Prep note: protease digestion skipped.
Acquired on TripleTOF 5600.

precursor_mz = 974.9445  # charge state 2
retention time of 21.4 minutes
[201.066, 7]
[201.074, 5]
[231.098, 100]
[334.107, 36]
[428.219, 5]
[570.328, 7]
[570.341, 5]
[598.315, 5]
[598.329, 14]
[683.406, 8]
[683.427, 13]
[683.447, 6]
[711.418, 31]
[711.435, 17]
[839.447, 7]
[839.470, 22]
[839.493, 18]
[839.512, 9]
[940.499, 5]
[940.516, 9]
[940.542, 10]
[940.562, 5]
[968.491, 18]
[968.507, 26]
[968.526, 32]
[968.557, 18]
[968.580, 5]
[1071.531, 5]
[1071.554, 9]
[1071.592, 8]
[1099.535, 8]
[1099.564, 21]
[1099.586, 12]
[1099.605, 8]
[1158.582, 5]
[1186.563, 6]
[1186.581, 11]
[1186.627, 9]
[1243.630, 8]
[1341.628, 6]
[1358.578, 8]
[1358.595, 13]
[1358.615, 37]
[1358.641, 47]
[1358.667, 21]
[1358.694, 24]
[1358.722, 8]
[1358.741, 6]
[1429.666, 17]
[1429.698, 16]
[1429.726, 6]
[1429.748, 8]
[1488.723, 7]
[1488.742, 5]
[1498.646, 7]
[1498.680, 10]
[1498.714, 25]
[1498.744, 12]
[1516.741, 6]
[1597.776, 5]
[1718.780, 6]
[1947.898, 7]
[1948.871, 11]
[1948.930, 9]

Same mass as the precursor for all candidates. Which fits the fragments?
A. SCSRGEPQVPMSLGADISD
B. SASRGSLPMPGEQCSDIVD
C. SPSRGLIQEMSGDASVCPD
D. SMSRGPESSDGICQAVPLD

C, SPSRGLIQEMSGDASVCPD. In terms of matched b and y ions, the counts are 1 for A, 0 for B, 13 for C and 0 for D.

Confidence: firm, 99%
Assigned peaks:
231.098: y2
1358.641: b13
334.107: y3
711.418: b7
968.507: b9
839.470: b8
1099.564: b10
1429.666: b14
598.329: b6
1948.871: p
1186.581: b11
1498.680: b15-H2O
1071.554: a10
940.516: a9
1243.630: b12
1718.780: b17
1341.628: b13-NH3
428.219: b4
1597.776: b16-H2O